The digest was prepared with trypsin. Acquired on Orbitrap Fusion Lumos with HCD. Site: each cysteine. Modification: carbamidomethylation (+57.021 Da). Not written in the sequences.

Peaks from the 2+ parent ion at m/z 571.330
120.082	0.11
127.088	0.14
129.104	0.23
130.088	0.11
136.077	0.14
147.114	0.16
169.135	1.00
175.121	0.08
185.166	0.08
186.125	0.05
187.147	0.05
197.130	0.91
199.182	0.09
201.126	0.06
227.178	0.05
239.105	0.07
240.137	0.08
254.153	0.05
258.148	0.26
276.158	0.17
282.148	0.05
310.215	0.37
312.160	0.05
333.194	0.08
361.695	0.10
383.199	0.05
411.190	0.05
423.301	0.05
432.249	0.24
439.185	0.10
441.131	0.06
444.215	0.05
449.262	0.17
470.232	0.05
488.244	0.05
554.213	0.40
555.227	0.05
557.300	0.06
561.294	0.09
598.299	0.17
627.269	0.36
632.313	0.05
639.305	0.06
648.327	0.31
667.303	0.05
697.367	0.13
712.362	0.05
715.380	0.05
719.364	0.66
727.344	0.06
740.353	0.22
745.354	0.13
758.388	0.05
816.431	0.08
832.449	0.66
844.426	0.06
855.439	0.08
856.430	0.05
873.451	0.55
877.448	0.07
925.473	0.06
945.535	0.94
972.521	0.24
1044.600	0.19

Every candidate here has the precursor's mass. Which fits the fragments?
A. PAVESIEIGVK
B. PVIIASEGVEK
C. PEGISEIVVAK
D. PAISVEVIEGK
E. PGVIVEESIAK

B; PVIIASEGVEK. Matching b and y ions: 2 for A, 12 for B, 2 for C, 2 for D and 3 for E.

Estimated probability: 99%
Ion assignments:
| m/z | ion |
|---|---|
| 169.14 | a2+ |
| 945.54 | y9+ |
| 197.13 | b2+ |
| 832.45 | y8+ |
| 719.36 | y7+ |
| 310.22 | b3+ |
| 648.33 | y6+ |
| 258.15 | y2-H2O+ |
| 432.25 | y4+ |
| 129.10 | y1-H2O+ |
| 1044.60 | y10+ |
| 276.16 | y2+ |
| 147.11 | y1+ |
| 130.09 | y1-NH3+ |
| 561.29 | y5+ |
| 199.18 | internal II-CO |
| 423.30 | b4+ |
| 227.18 | internal II |